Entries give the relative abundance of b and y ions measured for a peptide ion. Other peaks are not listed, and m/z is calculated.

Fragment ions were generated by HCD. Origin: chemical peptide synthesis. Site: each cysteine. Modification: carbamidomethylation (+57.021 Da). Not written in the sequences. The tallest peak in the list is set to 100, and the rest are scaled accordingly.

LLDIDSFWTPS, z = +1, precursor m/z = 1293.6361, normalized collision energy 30
[
342.202=100 b3
1091.541=56 b9
203.103=54 y2
990.493=27 b8
804.414=26 b7
657.345=25 b6
570.313=21 b5
304.150=18 y3
227.175=17 b2
455.286=5 b4
]

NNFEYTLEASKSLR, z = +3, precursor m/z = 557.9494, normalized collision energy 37
[
790.442=100 y7
661.399=90 y6
903.526=59 y8
590.362=50 y5
1004.573=44 y9
229.093=32 b2
502.790=29 y9++
375.235=26 y3
584.322=25 y10++
452.267=24 y8++
376.162=22 b3
175.119=21 y1
1167.637=17 y10
503.330=15 y4
395.725=13 y7++
331.203=10 y6++
648.843=8 y11++
288.203=6 y2
295.685=4 y5++
722.378=4 y12++
1296.679=3 y11
]

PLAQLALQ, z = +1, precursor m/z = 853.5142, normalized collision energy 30
[
410.240=100 b4
594.361=78 b6
523.324=57 b5
282.181=39 b3
211.144=27 b2
707.445=23 b7
147.076=14 y1
260.160=12 y2
572.340=5 y5
331.198=4 y3
444.282=3 y4
]